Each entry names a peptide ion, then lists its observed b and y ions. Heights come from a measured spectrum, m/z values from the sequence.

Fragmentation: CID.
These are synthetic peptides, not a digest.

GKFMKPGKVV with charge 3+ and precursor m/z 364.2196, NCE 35
{118.09, 17} (y1)
{167.10, 2} (b3^2)
{173.13, 1} (y3^2)
{186.12, 134} (b2)
{217.15, 21} (y2)
{250.17, 401} (y5^2)
{296.67, 33} (b5^2)
{314.21, 36} (y6^2)
{333.19, 43} (b3)
{345.19, 49} (b6^2)
{345.25, 49} (y3)
{379.73, 35} (y7^2)
{402.27, 27} (y4)
{437.75, 60} (b8^2)
{453.27, 999} (y8^2)
{464.23, 152} (b4)
{487.29, 154} (b9^2)
{499.32, 318} (y5)
{517.32, 7} (y9^2)
{592.33, 67} (b5)
{627.42, 40} (y6)
{689.38, 30} (b6)
{746.40, 1} (b7)
{758.46, 4} (y7)

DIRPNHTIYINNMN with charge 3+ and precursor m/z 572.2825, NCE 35
{193.11, 1} (b3^2)
{229.12, 7} (b2)
{264.10, 12} (y2)
{367.19, 3} (b6^2)
{378.14, 7} (y3)
{385.22, 3} (b3)
{417.71, 7} (b7^2)
{474.26, 17} (b8^2)
{482.27, 3} (b4)
{492.19, 21} (y4)
{555.79, 53} (b9^2)
{596.32, 3} (b5)
{605.27, 5} (y5)
{612.33, 82} (b10^2)
{617.29, 6} (y10^2)
{665.81, 5} (y11^2)
{669.35, 72} (b11^2)
{726.37, 611} (b12^2)
{733.37, 6} (b6)
{743.86, 21} (y12^2)
{768.33, 7} (y6)
{791.89, 999} (b13^2)
{800.41, 2} (y13^2)
{834.42, 1} (b7)
{881.42, 2} (y7)
{947.51, 3} (b8)
{982.47, 1} (y8)
{1110.57, 1} (b9)
{1223.65, 1} (b10)
{1330.62, 1} (y11)

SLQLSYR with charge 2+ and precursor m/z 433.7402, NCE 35
{175.12, 47} (y1)
{201.12, 339} (b2)
{329.18, 260} (b3)
{333.68, 773} (y5^2)
{338.18, 124} (y2)
{390.22, 40} (y6^2)
{425.21, 713} (y3)
{442.27, 100} (b4)
{529.30, 70} (b5)
{538.30, 712} (y4)
{666.36, 999} (y5)
{692.36, 19} (b6)
{779.44, 1} (y6)